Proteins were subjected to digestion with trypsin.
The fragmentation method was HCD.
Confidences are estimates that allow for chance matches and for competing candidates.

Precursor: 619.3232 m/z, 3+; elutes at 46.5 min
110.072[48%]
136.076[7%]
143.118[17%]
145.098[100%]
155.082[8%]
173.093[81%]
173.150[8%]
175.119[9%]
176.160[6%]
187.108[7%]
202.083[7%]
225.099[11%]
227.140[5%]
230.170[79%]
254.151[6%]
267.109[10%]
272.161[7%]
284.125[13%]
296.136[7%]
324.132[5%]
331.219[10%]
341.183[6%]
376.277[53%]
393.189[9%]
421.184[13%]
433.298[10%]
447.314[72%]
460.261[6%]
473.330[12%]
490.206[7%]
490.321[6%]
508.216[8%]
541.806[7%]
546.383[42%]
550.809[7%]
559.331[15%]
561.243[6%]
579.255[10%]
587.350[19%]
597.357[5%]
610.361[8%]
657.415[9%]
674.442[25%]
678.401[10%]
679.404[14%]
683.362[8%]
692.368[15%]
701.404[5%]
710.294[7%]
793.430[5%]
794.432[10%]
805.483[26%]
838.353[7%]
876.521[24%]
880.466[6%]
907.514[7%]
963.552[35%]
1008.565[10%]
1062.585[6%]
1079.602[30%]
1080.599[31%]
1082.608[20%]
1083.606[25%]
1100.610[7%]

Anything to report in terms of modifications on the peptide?
The answer is yes: a TMT 6/10/11-plex tag on K16.

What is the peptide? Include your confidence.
{"TAVSNPGEHSAMQVAK(+229.16)": "high, 99%"}

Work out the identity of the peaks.
376.277 (y1); 447.314 (y2); 546.383 (y3); 674.442 (y4); 805.483 (y5); 876.521 (y6); 963.552 (y7); 1100.610 (y8); 550.809 (y8++); 692.368 (y11++); 173.093 (b2); 272.161 (b3); 657.415 (y4-NH3); 1082.608 (y8-H2O); 541.806 (y8-H2O++); 683.362 (y11-H2O++); 155.082 (b2-H2O); 254.151 (b3-H2O); 341.183 (b4-H2O); 145.098 (a2); 187.108 (int(VS)); 202.083 (int(SN)); 225.099 (int(HS)); 267.109 (int(EH)); 284.125 (int(PGE)); 296.136 (int(HSA)); 324.132 (int(GEH)); 421.184 (int(PGEH)); 508.216 (int(PGEHS)); 579.255 (int(PGEHSA)); 110.072 (immonium H); 230.170 (tag ion); 1083.606 (y8-H2O 13C)

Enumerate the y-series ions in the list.
y1, y2, y3, y4, y5, y6, y7, y8 and y11.

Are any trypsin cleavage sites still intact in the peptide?
Count: 0.